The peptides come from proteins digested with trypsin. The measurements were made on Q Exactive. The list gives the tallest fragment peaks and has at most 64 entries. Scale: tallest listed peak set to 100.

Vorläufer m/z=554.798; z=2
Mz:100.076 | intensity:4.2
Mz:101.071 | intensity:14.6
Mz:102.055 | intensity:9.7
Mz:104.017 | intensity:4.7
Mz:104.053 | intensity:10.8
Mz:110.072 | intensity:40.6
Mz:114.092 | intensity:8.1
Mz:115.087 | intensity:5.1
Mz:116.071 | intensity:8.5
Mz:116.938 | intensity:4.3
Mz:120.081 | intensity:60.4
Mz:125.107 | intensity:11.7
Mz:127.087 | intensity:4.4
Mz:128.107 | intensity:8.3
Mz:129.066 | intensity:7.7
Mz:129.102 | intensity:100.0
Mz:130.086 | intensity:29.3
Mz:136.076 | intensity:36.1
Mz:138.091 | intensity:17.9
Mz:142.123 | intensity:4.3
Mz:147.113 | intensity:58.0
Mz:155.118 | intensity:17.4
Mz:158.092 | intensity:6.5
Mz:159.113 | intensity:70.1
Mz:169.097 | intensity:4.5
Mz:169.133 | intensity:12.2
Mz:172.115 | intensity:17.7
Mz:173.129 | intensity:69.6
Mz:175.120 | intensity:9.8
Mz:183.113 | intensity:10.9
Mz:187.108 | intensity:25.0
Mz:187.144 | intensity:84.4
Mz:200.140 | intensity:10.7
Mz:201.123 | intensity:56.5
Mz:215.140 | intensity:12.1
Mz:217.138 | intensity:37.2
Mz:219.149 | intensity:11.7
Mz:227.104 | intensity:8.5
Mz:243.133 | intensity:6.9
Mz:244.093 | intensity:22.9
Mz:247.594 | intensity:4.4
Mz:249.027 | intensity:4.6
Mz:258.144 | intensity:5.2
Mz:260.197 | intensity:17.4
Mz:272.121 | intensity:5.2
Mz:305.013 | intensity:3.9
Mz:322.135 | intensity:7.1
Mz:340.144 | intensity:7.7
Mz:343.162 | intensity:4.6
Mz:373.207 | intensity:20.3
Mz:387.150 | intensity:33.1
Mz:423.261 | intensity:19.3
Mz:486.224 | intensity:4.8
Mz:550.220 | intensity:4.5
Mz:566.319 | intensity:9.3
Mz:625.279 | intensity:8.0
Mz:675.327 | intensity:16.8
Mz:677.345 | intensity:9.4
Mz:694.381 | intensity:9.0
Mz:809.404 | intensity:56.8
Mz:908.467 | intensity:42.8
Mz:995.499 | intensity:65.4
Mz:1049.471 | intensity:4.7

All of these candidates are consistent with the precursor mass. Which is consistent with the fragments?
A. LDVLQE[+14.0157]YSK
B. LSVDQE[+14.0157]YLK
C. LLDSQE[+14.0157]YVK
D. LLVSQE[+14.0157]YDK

Choice B, LSVDQE[+14.0157]YLK. Counting the matched b and y ions gives 2 for A, 9 for B, 2 for C and 2 for D.

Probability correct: 90%
Explained peaks:
129.10,y1-H2O
173.13,a2
995.50,y8
147.11,y1
809.40,y6
201.12,b2
908.47,y7
136.08,imm. Y
387.15,int. DQE[+14.0157]
130.09,y1-NH3
423.26,y3
260.20,y2
101.07,imm. Q
183.11,b2-H2O
677.35,y5-NH3
566.32,y4
694.38,y5
343.16,int. VDQ